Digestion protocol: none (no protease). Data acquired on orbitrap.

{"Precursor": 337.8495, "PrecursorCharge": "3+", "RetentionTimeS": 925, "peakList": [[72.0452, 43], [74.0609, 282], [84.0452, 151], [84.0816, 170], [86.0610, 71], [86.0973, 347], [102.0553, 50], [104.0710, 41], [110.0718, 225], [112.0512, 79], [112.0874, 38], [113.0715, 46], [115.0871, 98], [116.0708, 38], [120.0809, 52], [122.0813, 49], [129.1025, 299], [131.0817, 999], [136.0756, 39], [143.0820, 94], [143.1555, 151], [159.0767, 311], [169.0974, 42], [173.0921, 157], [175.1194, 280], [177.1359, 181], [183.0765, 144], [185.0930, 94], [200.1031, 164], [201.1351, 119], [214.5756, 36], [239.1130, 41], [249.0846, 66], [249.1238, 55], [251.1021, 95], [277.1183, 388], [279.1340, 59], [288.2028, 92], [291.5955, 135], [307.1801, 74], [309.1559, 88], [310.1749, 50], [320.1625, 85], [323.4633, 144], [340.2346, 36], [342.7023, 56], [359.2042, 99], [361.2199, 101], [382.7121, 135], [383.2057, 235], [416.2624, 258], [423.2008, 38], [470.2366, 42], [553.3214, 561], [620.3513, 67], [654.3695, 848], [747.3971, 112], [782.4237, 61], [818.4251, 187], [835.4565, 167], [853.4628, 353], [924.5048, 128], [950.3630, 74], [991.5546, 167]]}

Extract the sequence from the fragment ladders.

The neutral mass of the precursor (m/z 337.8495, 3+) is 1010.527 Da.

Series: y; read from: C-terminus; start: water plus a proton (19.018):
y1 175.1194: +156.1016 = R
y2 288.2028: +113.0834 = L/I
y3 416.2624: +128.0596 = Q
y4 553.3214: +137.0590 = H
y5 654.3695: +101.0481 = T
y6 782.4237: +128.0542 = Q
y7 853.4628: +71.0391 = A
y8 924.5048: +71.0420 = A
Intact peptide (MH+) less the final y ion: 87.03 = S

So the match is SAAQTHQLR, and its mass works out to 1010.526 Da. The mass differences alone cannot distinguish L from I.

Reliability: 0.99
Assignments:
- 131.0817: a2
- 654.3695: y5
- 553.3214: y4
- 853.4628: y7
- 86.0973: immonium L/I
- 159.0767: b2
- 74.0609: immonium T
- 175.1194: y1
- 416.2624: y3
- 383.2057: y6-NH3^2
- 110.0718: immonium H
- 835.4565: y7-H2O
- 200.1031: internal-AQ
- 84.0452: immonium Q-NH3
- 382.7121: y6-H2O^2
- 924.5048: y8
- 115.0871: internal-AA-CO
- 143.0820: internal-AA
- 288.2028: y2
- 782.4237: y6
- 239.1130: internal-TH
- 112.0874: immonium R-NH3